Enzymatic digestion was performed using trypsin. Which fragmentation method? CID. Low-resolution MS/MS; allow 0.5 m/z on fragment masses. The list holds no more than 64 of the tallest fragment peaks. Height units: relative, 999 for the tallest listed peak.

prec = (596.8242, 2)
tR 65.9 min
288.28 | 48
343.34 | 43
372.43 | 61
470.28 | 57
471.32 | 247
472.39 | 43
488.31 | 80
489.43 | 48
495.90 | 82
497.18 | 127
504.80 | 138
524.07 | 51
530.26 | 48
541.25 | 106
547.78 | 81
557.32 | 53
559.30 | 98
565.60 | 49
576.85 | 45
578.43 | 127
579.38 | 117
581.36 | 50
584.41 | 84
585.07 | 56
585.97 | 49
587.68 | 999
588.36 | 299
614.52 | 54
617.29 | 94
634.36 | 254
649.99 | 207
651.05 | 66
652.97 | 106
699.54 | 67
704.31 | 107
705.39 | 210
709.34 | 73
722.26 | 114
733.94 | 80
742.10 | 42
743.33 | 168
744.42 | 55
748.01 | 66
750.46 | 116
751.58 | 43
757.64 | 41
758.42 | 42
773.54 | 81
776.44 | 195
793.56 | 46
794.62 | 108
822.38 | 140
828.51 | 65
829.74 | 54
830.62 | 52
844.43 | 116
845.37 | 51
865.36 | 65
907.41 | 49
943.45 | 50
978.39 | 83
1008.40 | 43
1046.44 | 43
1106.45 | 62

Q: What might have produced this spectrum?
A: LATMAAYPNLK [99%]

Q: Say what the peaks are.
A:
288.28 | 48 ?
343.34 | 43 ?
372.43 | 61 ?
470.28 | 57 b5-H2O
471.32 | 247 y4
472.39 | 43 y4 isotope
488.31 | 80 b5
489.43 | 48 ?
495.90 | 82 y9-H2O++
497.18 | 127 ?
504.80 | 138 y9++
524.07 | 51 ?
530.26 | 48 ?
541.25 | 106 b6-H2O
547.78 | 81 ?
557.32 | 53 ?
559.30 | 98 b6
565.60 | 49 ?
576.85 | 45 ?
578.43 | 127 ?
579.38 | 117 ?
581.36 | 50 ?
584.41 | 84 ?
585.07 | 56 ?
585.97 | 49 ?
587.68 | 999 parent-H2O++
588.36 | 299 ?
614.52 | 54 ?
617.29 | 94 y5-NH3
634.36 | 254 y5
649.99 | 207 ?
651.05 | 66 ?
652.97 | 106 ?
699.54 | 67 ?
704.31 | 107 b7-H2O
705.39 | 210 y6
709.34 | 73 ?
722.26 | 114 b7
733.94 | 80 ?
742.10 | 42 ?
743.33 | 168 ?
744.42 | 55 ?
748.01 | 66 ?
750.46 | 116 ?
751.58 | 43 ?
757.64 | 41 ?
758.42 | 42 y7-H2O
773.54 | 81 ?
776.44 | 195 y7
793.56 | 46 ?
794.62 | 108 ?
822.38 | 140 ?
828.51 | 65 ?
829.74 | 54 ?
830.62 | 52 ?
844.43 | 116 ?
845.37 | 51 ?
865.36 | 65 ?
907.41 | 49 y8
943.45 | 50 ?
978.39 | 83 ?
1008.40 | 43 ?
1046.44 | 43 b10
1106.45 | 62 ?